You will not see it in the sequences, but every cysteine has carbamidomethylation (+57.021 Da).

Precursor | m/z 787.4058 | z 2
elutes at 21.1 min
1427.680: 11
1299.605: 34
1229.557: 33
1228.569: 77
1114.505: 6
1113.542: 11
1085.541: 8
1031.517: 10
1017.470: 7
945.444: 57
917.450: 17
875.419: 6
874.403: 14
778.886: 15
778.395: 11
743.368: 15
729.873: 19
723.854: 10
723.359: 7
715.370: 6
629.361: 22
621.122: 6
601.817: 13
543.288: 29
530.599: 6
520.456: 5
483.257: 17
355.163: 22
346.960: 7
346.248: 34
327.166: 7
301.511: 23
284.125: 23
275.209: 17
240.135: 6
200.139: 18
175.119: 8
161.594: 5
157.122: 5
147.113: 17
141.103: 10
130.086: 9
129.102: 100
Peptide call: RLTGN[Deamidated]AEMAPADAKK
Confidence: 95%
Other contenders: none in contention
Modifications: deamidation on N5 | Theoretical neutral mass: 1572.7930 Da | Cleavages seen: 8 of 14 | From protein: Large ribosomal subunit protein bL35 (rpmI, A0ABY6I2H5) | Position in protein: 43-57 | Species: Streptomyces peucetius | Measured neutral mass: 1572.797 Da | Residues whose order the peaks leave open: R1-N5, A6-E7, P10-A11
Interpreted peaks: 129.102 y_1-H2O+, 1228.569 b_12+, 945.444 b_9+, 1299.605 b_13+, 346.248 y_3+, 543.288 b_5+, 284.125 int(PAD), 629.361 y_6+, 355.163 int(APAD), 200.139 int(AK), 917.450 a_9+, 147.113 y_1+, 483.257 int(PADAK), 275.209 y_2+, 778.886 parent-NH3++, 743.368 b_7+, 874.403 b_8+, 778.395 parent-H2O++, 1427.680 b_14+, 1113.542 b_11+, 1031.517 y_10+, 130.086 y_1-NH3+, 1085.541 a_11+, 240.135 int(APA), 715.370 a_7+

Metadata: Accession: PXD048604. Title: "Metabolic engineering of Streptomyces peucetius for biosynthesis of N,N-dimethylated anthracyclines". Biological source: Streptomyces peucetius subsp. caesius. Digestion protease: trypsin. Acquired on Q Exactive HF with HCD.